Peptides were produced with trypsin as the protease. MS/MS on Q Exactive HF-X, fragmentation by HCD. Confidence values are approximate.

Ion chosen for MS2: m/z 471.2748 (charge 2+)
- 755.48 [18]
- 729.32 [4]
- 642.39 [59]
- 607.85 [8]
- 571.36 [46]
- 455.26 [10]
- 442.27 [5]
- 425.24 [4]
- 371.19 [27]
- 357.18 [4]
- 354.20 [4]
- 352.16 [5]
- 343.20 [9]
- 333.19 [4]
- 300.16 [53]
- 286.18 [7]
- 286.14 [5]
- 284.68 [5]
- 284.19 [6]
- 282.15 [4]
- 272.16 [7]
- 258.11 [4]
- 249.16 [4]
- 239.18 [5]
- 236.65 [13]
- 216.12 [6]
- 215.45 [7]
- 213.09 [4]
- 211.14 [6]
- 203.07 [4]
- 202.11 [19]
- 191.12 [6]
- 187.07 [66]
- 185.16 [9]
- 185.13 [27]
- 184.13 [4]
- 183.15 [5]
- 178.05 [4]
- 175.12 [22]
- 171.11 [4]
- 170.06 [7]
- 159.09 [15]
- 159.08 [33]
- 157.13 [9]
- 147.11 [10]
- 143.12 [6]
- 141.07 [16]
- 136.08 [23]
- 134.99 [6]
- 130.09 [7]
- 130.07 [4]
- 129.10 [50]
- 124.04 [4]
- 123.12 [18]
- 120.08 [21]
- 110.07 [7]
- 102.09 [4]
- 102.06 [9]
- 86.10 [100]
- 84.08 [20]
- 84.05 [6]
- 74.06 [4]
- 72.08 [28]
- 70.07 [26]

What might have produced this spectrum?
#1 GELAVPLSR	almost certain

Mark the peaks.
Imm-L/I 86.10, b2 187.07, y6 642.39, b3 300.16, y5 571.36, a2 159.08, Imm-V 72.08, b4 371.19, internal LA 185.13, Imm-P 70.07, y1 175.12, y7 755.48, y4++ 236.65, y4-NH3 455.26, internal LA-CO 157.13, a4 343.20, Imm-E 102.06, y5++ 286.18, a3 272.16, internal AV-CO 143.12, internal PL 211.14, Imm-E-H2O 84.05, internal PL-CO 183.15, internal AV 171.11, b3-H2O 282.15

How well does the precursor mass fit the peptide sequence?
Against the calculated m/z of 471.2744, the error is +0.9 ppm.

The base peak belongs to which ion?
The ion Imm-L/I accounts for m/z 86.10: the immonium ion of leucine or isoleucine.

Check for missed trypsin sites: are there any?
Missed cleavages: none.

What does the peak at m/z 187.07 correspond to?
The ion at m/z 187.07 is b2, corresponding to the first 2 residues (GE), charge 1+.